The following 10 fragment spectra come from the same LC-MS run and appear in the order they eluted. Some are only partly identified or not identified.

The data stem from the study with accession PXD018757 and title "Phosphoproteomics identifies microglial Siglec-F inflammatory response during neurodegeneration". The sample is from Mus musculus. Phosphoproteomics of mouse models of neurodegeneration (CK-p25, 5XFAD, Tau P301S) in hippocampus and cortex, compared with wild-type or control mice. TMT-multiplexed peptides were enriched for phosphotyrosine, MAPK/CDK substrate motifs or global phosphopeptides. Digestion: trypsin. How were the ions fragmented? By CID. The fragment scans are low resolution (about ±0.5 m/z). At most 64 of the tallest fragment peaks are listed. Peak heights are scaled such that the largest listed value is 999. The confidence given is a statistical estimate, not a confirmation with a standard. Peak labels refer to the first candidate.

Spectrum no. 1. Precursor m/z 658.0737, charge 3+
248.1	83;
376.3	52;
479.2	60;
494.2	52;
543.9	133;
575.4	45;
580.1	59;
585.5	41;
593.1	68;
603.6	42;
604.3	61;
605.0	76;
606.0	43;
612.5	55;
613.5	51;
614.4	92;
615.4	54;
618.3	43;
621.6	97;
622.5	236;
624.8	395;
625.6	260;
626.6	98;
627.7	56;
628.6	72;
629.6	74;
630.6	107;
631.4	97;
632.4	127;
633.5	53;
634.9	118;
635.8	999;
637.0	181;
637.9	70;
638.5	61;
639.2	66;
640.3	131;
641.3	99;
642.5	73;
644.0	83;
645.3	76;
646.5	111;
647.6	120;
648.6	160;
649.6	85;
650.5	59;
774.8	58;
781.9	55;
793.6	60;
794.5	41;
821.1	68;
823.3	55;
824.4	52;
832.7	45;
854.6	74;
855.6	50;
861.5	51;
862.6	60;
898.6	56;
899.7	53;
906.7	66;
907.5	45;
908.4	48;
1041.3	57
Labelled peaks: no ion series assigned
Leading candidate: no reliable match

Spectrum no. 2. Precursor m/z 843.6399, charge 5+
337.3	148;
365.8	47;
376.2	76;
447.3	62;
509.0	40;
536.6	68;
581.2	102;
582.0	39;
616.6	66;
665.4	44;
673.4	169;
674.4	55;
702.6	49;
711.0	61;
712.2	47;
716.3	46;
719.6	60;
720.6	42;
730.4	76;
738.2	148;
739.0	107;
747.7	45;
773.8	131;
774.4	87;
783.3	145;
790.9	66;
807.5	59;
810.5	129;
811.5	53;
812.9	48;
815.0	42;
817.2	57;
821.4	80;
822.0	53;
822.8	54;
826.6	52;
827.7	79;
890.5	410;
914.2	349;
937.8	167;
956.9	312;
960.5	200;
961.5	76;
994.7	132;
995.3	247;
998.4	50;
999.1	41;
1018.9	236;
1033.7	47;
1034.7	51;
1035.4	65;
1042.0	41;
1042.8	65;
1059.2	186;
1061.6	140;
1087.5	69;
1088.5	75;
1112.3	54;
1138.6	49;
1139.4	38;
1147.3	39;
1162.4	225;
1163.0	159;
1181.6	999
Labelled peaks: 376.2 y1 +K[+229.1629]; 447.3 y2 +A; 673.4 y4 +PE; 337.3 y4++; 730.4 y5 +G; 890.5 y20+++; 914.2 y21+++ +A; 937.8 y22+++ +A; 956.9 y23+++ +G; 1018.9 y25+++ +AD; 1061.6 y27+++ +GA; 716.3 b6; 1059.2 b27+++; 1162.4 b31+++; 1181.6 b32+++ +G; 674.4 y4 13C
Leading candidate: [+229.1629]-AGEASAESTGAADGAAPEEGEAK[+229.1629]K[+229.1629]TEAPAAAGPEAK[+229.1629] (90%)

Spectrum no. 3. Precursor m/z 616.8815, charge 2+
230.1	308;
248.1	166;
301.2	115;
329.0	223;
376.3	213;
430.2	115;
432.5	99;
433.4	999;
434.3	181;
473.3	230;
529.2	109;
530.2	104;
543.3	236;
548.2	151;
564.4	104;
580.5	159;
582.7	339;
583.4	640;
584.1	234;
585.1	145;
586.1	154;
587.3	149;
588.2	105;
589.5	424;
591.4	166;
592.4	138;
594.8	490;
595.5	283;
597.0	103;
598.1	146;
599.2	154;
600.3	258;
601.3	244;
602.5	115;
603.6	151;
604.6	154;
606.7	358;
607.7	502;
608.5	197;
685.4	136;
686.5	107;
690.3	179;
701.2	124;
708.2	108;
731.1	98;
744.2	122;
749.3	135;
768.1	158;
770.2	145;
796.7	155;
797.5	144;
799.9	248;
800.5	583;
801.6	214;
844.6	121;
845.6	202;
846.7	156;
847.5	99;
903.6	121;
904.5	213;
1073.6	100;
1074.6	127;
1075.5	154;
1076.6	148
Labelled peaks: 376.3 y1 +K[+229.1629]; 690.3 y4 +SNL; 904.5 y6 +DV; 329.0 b1 +[+229.1629]-V; 543.3 b3 +DV; 301.2 a1; 607.7 parent-H2O++
Leading candidate: [+229.1629]-VDVSNLK[+229.1629] (45%); or [+229.1629]-GSRGGRGK[+229.1629] (30%)
More than one peptide fits the precursor and some of the fragments.

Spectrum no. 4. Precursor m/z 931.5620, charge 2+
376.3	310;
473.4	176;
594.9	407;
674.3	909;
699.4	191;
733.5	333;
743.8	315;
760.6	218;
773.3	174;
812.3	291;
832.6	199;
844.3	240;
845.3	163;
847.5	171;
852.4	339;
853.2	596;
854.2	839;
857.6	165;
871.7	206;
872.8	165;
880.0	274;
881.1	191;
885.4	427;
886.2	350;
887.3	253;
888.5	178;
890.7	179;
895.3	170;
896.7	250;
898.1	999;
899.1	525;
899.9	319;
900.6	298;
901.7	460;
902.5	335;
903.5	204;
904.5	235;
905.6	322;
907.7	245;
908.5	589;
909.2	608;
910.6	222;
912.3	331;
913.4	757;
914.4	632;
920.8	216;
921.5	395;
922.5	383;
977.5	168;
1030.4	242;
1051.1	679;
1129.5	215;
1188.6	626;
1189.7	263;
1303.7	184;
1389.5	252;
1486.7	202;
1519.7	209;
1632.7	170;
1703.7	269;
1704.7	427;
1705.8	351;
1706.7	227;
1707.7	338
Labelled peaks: 376.3 y1 +K[+229.1629]; 733.5 y2 +K[+229.1629]; 832.6 y3 +V; 1188.6 y6 +VEQ; 594.9 y6++; 1303.7 y7 +D; 1519.7 y9 +SE; 760.6 y9++; 674.3 b4; 773.3 b5 +V; 1030.4 b7 +EQ; 1129.5 b8 +V; 1486.7 b9 +K[+229.1629]; 1189.7 y6 13C
Leading candidate: [+229.1629]-LSEDVEQVK[+229.1629]K[+229.1629] (99%)

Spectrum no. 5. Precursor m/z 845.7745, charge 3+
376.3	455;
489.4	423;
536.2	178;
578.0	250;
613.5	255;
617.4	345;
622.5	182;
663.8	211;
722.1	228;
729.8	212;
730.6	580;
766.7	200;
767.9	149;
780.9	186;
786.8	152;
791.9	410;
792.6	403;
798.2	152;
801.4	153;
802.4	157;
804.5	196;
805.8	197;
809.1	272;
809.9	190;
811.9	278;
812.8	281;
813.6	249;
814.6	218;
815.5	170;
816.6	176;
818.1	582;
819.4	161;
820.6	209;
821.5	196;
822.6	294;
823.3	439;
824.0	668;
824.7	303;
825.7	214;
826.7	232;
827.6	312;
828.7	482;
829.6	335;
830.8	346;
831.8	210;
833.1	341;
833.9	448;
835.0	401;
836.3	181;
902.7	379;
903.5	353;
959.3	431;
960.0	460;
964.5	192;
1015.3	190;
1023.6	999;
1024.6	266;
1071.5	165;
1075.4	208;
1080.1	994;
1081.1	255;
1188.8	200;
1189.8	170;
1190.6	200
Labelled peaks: no ion series assigned
Leading candidate: not identified

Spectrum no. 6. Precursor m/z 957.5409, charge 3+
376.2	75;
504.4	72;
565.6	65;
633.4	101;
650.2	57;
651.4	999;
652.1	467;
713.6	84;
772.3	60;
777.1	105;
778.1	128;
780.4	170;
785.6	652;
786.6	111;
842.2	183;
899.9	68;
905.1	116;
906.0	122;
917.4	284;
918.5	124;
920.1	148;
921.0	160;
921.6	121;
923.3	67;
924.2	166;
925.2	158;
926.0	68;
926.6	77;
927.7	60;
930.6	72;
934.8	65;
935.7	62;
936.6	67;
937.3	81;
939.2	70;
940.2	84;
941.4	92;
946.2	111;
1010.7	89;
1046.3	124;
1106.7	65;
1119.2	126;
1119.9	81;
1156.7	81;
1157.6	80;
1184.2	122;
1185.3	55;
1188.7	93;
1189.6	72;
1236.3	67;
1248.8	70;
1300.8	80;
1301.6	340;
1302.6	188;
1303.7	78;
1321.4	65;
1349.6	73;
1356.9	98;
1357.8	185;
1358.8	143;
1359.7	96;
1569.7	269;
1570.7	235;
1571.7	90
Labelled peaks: 376.2 y1 +K[+229.1629]; 504.4 y2 +Q; 633.4 y3 +E; 780.4 y4 +F; 917.4 y5 +H; 1188.7 y8 +GTI; 1569.7 y12; 785.6 y12++; 1106.7 y16++; 1236.3 y18++ +C[+57.0215]V; 772.3 b5; 1301.6 b8 +K[+229.1629]GD; 651.4 b8++; 778.1 b11++ +GPV; 842.2 b12++ +Q; 921.0 b14++ +GT; 1046.3 b16++ +IH; 1119.9 b17++ +F; 1184.2 b18++ +E; 918.5 y5 13C; 1189.6 y8 13C; 1302.6 b8 13C; 1570.7 y12 13C
Leading candidate: [+229.1629]-AVC[+57.0215]VLK[+229.1629]GDGPVQGTIHFEQK[+229.1629] (99%)

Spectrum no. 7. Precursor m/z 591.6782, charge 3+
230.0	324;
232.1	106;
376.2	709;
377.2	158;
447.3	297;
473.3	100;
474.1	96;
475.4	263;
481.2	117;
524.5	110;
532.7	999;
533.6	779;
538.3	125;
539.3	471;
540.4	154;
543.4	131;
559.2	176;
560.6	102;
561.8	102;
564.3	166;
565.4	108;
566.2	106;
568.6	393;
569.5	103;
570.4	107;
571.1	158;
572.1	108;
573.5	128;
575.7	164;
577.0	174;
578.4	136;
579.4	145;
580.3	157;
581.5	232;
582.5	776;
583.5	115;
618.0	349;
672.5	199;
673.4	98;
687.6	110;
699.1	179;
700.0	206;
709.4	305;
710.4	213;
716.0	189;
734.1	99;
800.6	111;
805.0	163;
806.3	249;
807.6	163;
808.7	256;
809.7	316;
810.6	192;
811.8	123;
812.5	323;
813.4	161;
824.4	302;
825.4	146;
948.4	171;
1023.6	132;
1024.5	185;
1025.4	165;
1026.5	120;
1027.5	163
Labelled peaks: 376.2 y1 +K[+229.1629]; 539.3 y2 +Y; 709.4 y4 +VA; 824.4 y5 +D; 481.2 y6++ +H; 716.0 y10++; 812.5 b5; 475.4 b6++ +H; 532.7 b7++ +D; 582.5 b8++ +V; 618.0 b9++ +A; 573.5 b8-H2O++; 377.2 y1 13C; 540.4 y2 13C; 813.4 b5 13C; 825.4 y5 13C
Leading candidate: [+229.1629]-IIENLHDVAYK[+229.1629] (90%)

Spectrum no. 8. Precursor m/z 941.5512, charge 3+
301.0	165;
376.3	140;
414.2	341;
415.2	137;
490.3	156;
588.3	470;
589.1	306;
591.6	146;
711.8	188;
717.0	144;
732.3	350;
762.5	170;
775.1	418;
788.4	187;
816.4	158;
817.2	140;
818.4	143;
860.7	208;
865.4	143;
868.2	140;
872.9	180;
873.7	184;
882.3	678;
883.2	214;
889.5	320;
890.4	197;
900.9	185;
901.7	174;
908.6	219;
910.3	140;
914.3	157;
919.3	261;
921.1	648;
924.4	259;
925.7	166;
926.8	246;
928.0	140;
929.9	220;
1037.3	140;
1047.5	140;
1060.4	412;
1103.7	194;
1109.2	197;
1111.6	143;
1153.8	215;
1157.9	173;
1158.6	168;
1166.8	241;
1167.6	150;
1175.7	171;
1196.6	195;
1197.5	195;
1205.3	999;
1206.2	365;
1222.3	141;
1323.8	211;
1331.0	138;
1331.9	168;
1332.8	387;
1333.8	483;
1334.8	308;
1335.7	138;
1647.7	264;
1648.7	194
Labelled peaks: 376.3 y1 +K[+229.1629]; 490.3 y3 +GG; 732.3 y5 +NQ; 1060.4 y8 +LSQ; 1647.7 y13; 1205.3 y18++; 301.0 b1 +[+229.1629]-A; 414.2 b2 +L; 818.4 b6; 1175.7 b7 +K[+229.1629]; 775.1 b10++ +PFE; 882.3 b12++ +TL; 1167.6 b17++; 1037.3 b15-H2O++; 588.3 b7++ or b12+++; 1648.7 y13 13C
Leading candidate: [+229.1629]-ALPGHLK[+229.1629]PFETLLSQNQGGK[+229.1629] (95%)

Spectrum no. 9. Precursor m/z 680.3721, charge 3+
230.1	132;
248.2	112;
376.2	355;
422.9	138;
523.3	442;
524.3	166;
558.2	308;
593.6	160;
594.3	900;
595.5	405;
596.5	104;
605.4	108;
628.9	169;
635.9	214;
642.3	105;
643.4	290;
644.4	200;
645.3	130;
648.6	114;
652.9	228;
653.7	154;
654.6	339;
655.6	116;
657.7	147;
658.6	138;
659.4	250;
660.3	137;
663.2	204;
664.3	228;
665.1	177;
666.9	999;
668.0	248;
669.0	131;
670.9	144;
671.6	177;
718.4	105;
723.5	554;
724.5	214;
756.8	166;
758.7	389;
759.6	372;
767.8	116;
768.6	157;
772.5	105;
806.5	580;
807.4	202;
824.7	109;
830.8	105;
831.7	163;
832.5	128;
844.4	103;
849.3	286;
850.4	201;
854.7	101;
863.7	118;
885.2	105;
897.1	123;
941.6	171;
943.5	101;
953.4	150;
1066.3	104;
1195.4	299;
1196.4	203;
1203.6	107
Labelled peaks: 376.2 y1 +K[+229.1629]; 523.3 y2 +F; 594.3 y3 +A; 844.4 y5 +HL; 422.9 y5++; 643.4 b5; 806.5 b6 +Y; 953.4 b7 +F; 666.9 b10++ +LEH; 723.5 b11++ +L; 758.7 b12++ +A; 524.3 y2 13C; 807.4 b6 13C
Leading candidate: [+229.1629]-NNGAGYFLEHLAFK[+229.1629] (95%)

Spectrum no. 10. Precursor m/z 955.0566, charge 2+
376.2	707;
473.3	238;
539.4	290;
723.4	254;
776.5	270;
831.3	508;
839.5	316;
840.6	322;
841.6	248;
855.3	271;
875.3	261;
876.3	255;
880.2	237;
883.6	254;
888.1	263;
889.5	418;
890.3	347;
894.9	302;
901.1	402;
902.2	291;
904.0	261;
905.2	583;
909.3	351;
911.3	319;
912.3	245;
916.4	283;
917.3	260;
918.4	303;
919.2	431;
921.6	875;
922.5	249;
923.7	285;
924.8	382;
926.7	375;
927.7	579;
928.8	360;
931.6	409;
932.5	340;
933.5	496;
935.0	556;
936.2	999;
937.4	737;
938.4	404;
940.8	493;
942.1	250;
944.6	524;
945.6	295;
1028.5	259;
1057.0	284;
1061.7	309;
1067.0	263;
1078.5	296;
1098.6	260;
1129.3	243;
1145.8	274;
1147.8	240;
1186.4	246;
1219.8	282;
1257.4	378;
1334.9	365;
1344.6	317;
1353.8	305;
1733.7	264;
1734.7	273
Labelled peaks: 376.2 y1 +K[+229.1629]; 539.4 y2 +Y; 723.4 y4 +AI; 1078.5 y7 +IIE; 831.3 b5; 944.6 b6 +I; 1186.4 b8 +IE; 1257.4 b9 +A; 916.4 a6; 945.6 b6 13C
Leading candidate: [+229.1629]-VEMLEIIEAIYK[+229.1629] (90%)